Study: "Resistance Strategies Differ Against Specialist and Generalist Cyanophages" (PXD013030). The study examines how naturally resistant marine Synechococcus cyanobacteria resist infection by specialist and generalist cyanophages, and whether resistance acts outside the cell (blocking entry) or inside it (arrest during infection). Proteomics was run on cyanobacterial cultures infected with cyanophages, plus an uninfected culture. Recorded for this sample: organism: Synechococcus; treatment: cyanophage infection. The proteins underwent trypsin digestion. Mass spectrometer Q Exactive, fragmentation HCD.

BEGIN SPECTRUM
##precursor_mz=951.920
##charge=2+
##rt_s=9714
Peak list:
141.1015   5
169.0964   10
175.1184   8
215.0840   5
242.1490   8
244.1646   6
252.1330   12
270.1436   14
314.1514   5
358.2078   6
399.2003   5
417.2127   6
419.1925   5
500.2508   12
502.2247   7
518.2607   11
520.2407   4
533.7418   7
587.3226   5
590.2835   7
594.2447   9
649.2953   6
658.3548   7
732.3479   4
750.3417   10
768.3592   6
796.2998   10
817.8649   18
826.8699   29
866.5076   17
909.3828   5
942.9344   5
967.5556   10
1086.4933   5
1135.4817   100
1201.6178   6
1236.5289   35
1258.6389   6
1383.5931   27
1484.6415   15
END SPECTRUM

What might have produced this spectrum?
YSPATFTPEISDQMC(cam)R, 0.99

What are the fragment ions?
PA-CO internal 141.1015, PA internal 169.0964, y(1) 175.1184, PAT-H2O internal 252.1330, PAT internal 270.1436, PATF internal 417.2127, b(4) 419.1925, b(5)-H2O 502.2247, PATFT internal 518.2607, b(5) 520.2407, y(4) 594.2447, b(6)-H2O 649.2953, b(7)-H2O 750.3417, b(7) 768.3592, y(6) 796.2998, y(14)-H2O 2+ 817.8649, y(14) 2+ 826.8699, y(7) 909.3828, y(9) 1135.4817, y(10) 1236.5289, y(11) 1383.5931, y(12) 1484.6415

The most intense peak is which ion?
Ion: y(9). m/z: 1135.4817. Corresponds to the last 9 residues (PEISDQMCR), charge 1+.